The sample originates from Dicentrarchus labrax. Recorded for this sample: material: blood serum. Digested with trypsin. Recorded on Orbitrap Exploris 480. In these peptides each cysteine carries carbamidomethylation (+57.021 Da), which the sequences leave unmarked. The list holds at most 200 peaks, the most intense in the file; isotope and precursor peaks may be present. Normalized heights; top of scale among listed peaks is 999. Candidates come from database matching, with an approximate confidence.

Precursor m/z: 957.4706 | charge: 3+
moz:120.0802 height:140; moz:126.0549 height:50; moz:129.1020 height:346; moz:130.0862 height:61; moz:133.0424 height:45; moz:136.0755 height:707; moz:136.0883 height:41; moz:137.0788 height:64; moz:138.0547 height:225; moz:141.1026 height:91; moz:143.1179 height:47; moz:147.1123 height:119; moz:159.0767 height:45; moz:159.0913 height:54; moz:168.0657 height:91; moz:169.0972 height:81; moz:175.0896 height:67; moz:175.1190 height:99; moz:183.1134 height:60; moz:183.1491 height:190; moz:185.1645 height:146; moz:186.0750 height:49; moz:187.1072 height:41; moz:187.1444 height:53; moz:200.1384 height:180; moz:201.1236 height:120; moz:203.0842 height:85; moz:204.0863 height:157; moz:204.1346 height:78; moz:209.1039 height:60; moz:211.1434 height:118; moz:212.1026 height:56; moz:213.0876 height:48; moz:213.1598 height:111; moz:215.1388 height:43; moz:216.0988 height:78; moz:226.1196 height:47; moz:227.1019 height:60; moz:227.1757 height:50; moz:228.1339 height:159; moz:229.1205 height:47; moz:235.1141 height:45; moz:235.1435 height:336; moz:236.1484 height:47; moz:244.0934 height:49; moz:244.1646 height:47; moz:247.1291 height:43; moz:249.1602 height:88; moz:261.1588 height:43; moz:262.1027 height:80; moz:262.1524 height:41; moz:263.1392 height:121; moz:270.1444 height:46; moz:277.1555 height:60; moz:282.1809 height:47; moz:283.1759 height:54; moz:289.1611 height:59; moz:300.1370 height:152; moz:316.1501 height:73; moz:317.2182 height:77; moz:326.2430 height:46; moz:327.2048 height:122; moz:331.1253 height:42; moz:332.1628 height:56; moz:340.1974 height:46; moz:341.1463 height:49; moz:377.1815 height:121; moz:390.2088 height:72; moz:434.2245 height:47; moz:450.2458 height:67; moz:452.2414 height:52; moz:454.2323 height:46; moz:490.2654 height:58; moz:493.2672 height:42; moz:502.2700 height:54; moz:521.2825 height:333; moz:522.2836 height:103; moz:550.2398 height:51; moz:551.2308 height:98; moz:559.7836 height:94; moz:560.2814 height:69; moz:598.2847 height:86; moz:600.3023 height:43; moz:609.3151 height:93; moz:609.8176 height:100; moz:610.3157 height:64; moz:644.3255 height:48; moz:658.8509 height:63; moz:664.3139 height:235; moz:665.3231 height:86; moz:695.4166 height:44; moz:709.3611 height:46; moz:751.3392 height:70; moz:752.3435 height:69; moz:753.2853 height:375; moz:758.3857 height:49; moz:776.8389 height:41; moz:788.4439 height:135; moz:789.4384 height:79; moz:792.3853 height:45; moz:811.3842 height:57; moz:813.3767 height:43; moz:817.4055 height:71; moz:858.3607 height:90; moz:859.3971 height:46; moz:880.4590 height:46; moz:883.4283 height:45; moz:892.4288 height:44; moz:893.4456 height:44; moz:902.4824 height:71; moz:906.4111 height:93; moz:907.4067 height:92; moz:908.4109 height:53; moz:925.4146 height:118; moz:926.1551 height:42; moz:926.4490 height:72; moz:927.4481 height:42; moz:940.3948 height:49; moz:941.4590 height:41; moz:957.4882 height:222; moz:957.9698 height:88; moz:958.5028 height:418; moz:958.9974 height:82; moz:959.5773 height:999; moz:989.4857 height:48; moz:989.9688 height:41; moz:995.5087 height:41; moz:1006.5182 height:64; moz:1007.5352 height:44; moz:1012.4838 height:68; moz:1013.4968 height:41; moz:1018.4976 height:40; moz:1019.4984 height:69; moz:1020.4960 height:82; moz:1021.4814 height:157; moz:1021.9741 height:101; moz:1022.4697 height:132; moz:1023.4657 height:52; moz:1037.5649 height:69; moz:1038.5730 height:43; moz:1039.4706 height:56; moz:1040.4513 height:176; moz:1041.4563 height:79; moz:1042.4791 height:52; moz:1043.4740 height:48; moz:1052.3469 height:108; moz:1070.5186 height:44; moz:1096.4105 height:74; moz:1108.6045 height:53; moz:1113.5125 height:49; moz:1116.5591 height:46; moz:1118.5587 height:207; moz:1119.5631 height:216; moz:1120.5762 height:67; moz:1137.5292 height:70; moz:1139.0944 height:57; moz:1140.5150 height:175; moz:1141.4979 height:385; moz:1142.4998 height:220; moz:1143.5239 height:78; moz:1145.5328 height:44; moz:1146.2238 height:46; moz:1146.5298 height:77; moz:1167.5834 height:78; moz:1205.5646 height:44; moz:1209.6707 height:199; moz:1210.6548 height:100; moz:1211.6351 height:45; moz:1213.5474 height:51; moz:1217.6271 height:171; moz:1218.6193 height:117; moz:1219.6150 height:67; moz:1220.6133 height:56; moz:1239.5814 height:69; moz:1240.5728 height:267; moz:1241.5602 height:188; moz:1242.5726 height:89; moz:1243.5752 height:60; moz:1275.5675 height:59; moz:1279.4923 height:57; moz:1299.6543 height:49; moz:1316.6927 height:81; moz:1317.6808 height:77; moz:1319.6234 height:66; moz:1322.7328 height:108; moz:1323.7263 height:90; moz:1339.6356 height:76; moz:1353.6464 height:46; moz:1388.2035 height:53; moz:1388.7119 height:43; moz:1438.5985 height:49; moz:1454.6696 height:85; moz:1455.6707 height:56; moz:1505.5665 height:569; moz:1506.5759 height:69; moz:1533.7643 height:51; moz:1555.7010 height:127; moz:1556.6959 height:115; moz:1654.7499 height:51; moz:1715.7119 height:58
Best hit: HALQAPGINTDVVTDVVTDNFLCTGGR (secure, 99%)
Molecular formula: C122H196N36O42S; Cleavages seen: 17 of 26; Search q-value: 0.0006; From protein: C3/C5 convertase (LOC127363596, A0A8C4EH92); Protein positions: 664-690; Species: Dicentrarchus labrax; Residues the ladder does not order: H1-A2, L3-Q4, P6-I8, T14-V16, D19-F21
Ions assigned:
175.1190  y1
289.1611  y3
390.2088  y4
550.2398  y5
332.1628  y6 2+
1039.4706  y9
1140.5150  y10
1239.5814  y11
209.1039  b2
450.2458  b4
521.2825  b5
788.4439  b8
902.4824  b9
502.2700  b10 2+
1118.5587  b11
559.7836  b11 2+
1217.6271  b12
609.3151  b12 2+
1316.6927  b13
658.8509  b13 2+
792.3853  y7-H2O
493.2672  b10-H2O 2+
1299.6543  b13-NH3
1339.6356  b26-H2O 2+
120.0802  F immonium
133.0424  C(cam) immonium
522.2836  b5 iso1
560.2814  b11 2+ iso1
609.8176  b12 2+ iso1
610.3157  b12 2+ iso2
1119.5631  b11 iso1
1120.5762  b11 iso2